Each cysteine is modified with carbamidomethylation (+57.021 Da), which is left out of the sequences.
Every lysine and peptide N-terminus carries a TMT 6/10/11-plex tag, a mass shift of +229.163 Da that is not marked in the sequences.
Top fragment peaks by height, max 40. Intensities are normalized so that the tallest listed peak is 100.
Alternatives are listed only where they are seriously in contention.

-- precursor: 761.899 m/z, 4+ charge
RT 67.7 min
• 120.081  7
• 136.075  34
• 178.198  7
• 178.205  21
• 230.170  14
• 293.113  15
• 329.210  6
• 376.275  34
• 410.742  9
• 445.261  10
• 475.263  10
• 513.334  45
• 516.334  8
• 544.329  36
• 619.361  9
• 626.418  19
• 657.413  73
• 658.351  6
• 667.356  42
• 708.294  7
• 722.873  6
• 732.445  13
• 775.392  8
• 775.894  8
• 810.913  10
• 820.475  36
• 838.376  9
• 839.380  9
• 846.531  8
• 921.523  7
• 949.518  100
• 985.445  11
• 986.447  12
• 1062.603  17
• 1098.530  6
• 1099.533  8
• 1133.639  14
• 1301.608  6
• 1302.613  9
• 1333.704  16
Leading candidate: TNVLYELAQYASEPSEQEHLHK
ID confidence: almost certain, 99%
Not ruled out: none close
Formula: C130[13C]8H212N32[15N]2O43; Monoisotopic mass: 3043.5657 Da; Share of listed intensity explained: 78%; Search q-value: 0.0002; From protein: NADPH--cytochrome P450 reductase (Por, P37040); Observed mass: 3043.567 Da; Residues whose order the peaks leave open: T1-N2, Q9-Y10, S12-E13, P14-H19
Matched peaks: y1+ at 376.275, y2+ at 513.334, y3+ at 626.418, y9+ at 1333.704, y9++ at 667.356, y11++ at 775.392, y12++ at 810.913, b2+ at 445.261, b3+ at 544.329, b4+ at 657.413, b5+ at 820.475, b6+ at 949.518, b7+ at 1062.603, b8+ at 1133.639, y9-H2O++ at 658.351, y10-H2O++ at 722.873, a3+ at 516.334, a6+ at 921.523, internal-YE at 293.113, internal-PSEQEH at 708.294, immonium Y at 136.075, tag ion at 230.170, y11++ 13C at 775.894
Likely also present: TDYDNFLMAHLINEK, 3+, precursor 761.40. Ions: y3+ at 619.361, y4+ at 732.445, b5+ at 838.376, b6+ at 985.445, b7+ at 1098.530

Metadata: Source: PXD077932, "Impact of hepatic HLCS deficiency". Sample origin: Mus musculus. Recorded for this sample: run type: fraction series; material: liver; genotype: Hlcs floxed; time: 24 h fasted; tmt mix: eGFP-injected control and iCre-injected Hlcs liver knockout; fraction: 7. Proteins were subjected to digestion with trypsin. MS instrument: Orbitrap Fusion Lumos | fragmentation: HCD.